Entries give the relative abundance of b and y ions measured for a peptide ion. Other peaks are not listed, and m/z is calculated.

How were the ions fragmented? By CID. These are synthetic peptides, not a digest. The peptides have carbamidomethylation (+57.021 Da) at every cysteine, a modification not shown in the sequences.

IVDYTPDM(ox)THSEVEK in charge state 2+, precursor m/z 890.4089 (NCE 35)
276.155[1] [y2] 328.187[5] [b3]
375.224[2] [y3] 415.206[1] [y7++]
488.724[1] [y8++] 491.250[2] [b4]
504.266[2] [y4] 546.237[2] [y9++]
591.298[7] [y5] 592.298[14] [b5]
594.764[16] [y10++] 645.288[12] [y11++]
689.350[1] [b6] 726.819[19] [y12++]
728.357[6] [y6] 752.835[6] [b13++]
784.333[34] [y13++] 804.377[2] [b7]
817.356[2] [b14++] 829.405[5] [y7]
833.867[6] [y14++] 951.413[1] [b8]
976.440[9] [y8] 1052.460[1] [b9]
1091.467[4] [y9] 1188.520[100] [y10]
1189.519[51] [b10] 1276.551[1] [b11]
1289.568[20] [y11] 1405.594[4] [b12]
1452.631[2] [y12] 1504.662[4] [b13]
1567.658[4] [y13] 1633.705[3] [b14]
1666.726[1] [y14]

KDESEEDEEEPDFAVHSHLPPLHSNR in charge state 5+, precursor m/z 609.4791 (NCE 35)
175.119[1] [y1] 187.090[1] [b3++]
230.606[1] [b4++] 241.801[1] [y6+++]
244.129[3] [b2] 257.130[1] [y4++]
274.152[1] [y7+++] 289.162[3] [y2]
295.127[1] [b5++] 313.672[2] [y5++]
362.198[4] [y6++] 373.172[5] [b3]
376.194[2] [y3] 386.544[1] [y10+++]
410.725[100] [y7++] 417.162[3] [b7++]
432.230[3] [y11+++] 460.204[7] [b4]
467.267[13] [y8++] 481.683[15] [b8++]
488.932[24] [y13+++] 513.253[8] [y4]
537.955[32] [y14+++] 546.204[25] [b9++]
576.297[19] [y15+++] 579.312[11] [y10++]
589.246[22] [b5] 626.337[2] [y5]
629.590[1] [b16+++] 647.842[15] [y11++]
651.662[35] [y17+++] 658.601[1] [b17+++]
694.677[51] [y18+++] 697.376[10] [y12++]
716.765[4] [b12++] 718.289[20] [b6]
723.390[11] [y6] 732.895[4] [y13++]
737.691[5] [y19+++] 741.982[4] [b19+++]
774.333[4] [b20+++] 776.033[12] [y20+++]
790.300[1] [b13++] 806.429[10] [y14++]
806.684[10] [b21+++] 819.047[2] [y21+++]
820.442[30] [y7] 833.316[13] [b7]
863.942[8] [y15++] 875.352[2] [b15++]
912.469[7] [y16++] 919.075[1] [b24+++]
933.526[2] [y8] 962.359[21] [b8]
972.429[1] [y25+++] 987.398[2] [b17++]
1041.511[1] [y18++] 1070.585[2] [y9]
1091.401[16] [b9] 1220.444[15] [b10]
1432.523[1] [b12]

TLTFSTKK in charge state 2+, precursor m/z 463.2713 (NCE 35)
147.113[9] [y1] 215.139[19] [b2]
232.147[1] [y4++] 275.208[2] [y2]
305.682[1] [y5++] 316.187[5] [b3]
356.205[11] [y6++] 376.255[2] [y3]
390.219[31] [b7++] 412.747[6] [y7++]
463.255[1] [b4] 463.287[1] [y4]
550.287[1] [b5] 610.356[19] [y5]
651.335[2] [b6] 711.404[100] [y6]
779.430[33] [b7] 824.488[1] [y7]

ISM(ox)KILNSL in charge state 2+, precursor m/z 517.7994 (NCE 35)
201.123[20] [b2] 219.134[32] [y2]
295.173[1] [b5++] 333.177[42] [y3]
344.224[1] [y6++] 348.159[4] [b3]
351.715[1] [b6++] 408.736[15] [b7++]
417.741[17] [y7++] 446.261[19] [y4]
452.252[66] [b8++] 461.257[84] [y8++]
476.254[22] [b4] 559.345[13] [y5]
589.338[33] [b5] 687.440[27] [y6]
702.422[100] [b6] 816.465[50] [b7]
834.475[58] [y7] 903.497[14] [b8]
921.507[36] [y8]

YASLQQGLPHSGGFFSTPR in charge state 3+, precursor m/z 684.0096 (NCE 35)
235.108[12] [b2] 272.172[1] [y2]
304.164[6] [y5++] 322.140[7] [b3]
373.219[1] [y3] 377.698[1] [y6++]
406.208[1] [y7++] 435.224[2] [b4]
460.251[4] [y4] 478.235[1] [y9++]
546.765[5] [y10++] 548.283[2] [b10++]
563.282[6] [b5] 591.799[2] [b11++]
595.291[87] [y11++] 607.320[5] [y5]
620.309[2] [b12++] 648.820[1] [b13++]
651.833[15] [y12++] 680.344[1] [y13++]
691.341[1] [b6] 722.354[1] [b14++]
744.373[21] [y14++] 748.362[4] [b7]
754.388[1] [y6] 795.889[1] [b15++]
808.402[39] [y15++] 811.410[2] [y7]
839.405[1] [b16++] 861.446[16] [b8]
864.944[17] [y16++] 868.431[5] [y8]
889.928[1] [b17++] 908.460[100] [y17++]
938.455[1] [b18++] 943.979[3] [y18++]
955.463[7] [y9] 958.499[1] [b9]
1092.522[1] [y10] 1095.558[1] [b10]
1182.590[1] [b11] 1189.575[4] [y11]
1239.612[1] [b12] 1296.633[1] [b13]
1302.659[1] [y12] 1359.680[1] [y13]
1443.702[1] [b14]

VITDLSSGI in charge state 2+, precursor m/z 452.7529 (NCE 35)
132.102[3] [y1] 189.123[18] [y2]
213.160[45] [b2] 276.155[2] [y3]
314.207[6] [b3] 363.187[16] [y4]
429.234[25] [b4] 476.271[11] [y5]
542.318[17] [b5] 591.298[8] [y6]
629.350[6] [b6] 692.346[100] [y7]
716.383[33] [b7] 773.404[18] [b8]
805.430[2] [y8]

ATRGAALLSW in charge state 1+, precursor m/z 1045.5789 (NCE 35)
292.129[1] [y2] 329.193[13] [b3]
386.215[6] [b4] 405.213[4] [y3]
457.252[7] [b5] 518.297[4] [y4]
528.289[14] [b6] 589.334[3] [y5]
641.373[24] [b7] 660.372[1] [y6]
717.393[3] [y7] 754.457[44] [b8]
841.489[100] [b9] 873.494[26] [y8]
974.542[9] [y9]

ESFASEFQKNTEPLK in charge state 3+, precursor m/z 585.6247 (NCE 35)
217.082[1] [b2] 260.197[1] [y2]
294.174[1] [y5++] 351.195[1] [y6++]
357.250[8] [y3] 364.150[1] [b3]
415.243[16] [y7++] 479.272[3] [y8++]
486.292[19] [y4] 527.746[2] [b9++]
552.806[12] [y9++] 587.340[1] [y5]
617.327[51] [y10++] 635.291[3] [b11++]
660.843[100] [y11++] 696.362[34] [y12++]
699.812[1] [b12++] 701.383[7] [y6]
748.339[3] [b13++] 769.896[16] [y13++]
798.330[1] [b7] 813.412[4] [y14++]
829.478[2] [y7] 926.389[1] [b8]
1168.527[1] [b10] 1398.617[1] [b12]

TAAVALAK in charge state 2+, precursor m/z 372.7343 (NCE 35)
147.113[1] [y1] 173.092[42] [b2]
201.639[1] [y4++] 218.150[1] [y2]
244.129[7] [b3] 251.173[1] [y5++]
286.692[1] [y6++] 322.211[1] [y7++]
331.234[2] [y3] 343.198[5] [b4]
402.271[11] [y4] 414.235[1] [b5]
501.340[16] [y5] 527.319[1] [b6]
572.377[100] [y6] 598.356[1] [b7]
643.414[5] [y7]

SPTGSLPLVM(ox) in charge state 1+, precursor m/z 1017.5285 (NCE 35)
286.140[1] [b3] 343.161[1] [b4]
378.206[1] [y3] 430.193[1] [b5]
475.258[100] [y4] 543.277[11] [b6]
588.343[8] [y5] 640.330[2] [b7]
675.375[1] [y6] 732.396[3] [y7]
753.414[12] [b8] 833.444[7] [y8]
852.483[60] [b9] 930.496[1] [y9]